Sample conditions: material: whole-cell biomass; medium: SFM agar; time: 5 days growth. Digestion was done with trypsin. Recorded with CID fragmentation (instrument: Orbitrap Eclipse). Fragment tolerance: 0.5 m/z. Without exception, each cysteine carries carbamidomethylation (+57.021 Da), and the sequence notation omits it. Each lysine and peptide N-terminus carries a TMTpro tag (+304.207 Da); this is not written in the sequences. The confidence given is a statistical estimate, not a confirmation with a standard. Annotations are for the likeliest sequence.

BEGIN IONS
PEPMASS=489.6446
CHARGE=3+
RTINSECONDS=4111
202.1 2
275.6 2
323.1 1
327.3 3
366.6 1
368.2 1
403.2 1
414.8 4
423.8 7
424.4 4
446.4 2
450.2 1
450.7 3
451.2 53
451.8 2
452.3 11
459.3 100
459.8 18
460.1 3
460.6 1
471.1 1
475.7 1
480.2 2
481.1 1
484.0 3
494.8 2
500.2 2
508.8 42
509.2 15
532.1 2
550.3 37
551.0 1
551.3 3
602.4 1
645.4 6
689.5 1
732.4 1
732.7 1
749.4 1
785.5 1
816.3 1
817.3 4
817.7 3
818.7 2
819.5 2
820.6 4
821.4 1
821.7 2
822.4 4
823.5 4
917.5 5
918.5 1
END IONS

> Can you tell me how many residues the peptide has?
Peptide length = 8 residues.

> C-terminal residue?
K (lysine).

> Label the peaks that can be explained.
mz,ion
459.3,b6++
451.2,y1
508.8,b7++
550.3,y2
423.8,b5++
645.4,b3
917.5,b6
414.8,b5-H2O++
822.4,y5
732.4,b4
918.5,b6 M+1

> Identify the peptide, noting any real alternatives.
NLLSNAVK (99%)

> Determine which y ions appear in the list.
y1, y2 and y5.

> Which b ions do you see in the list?
b3, b4, b5, b6 and b7.

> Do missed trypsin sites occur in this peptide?
Zero missed sites.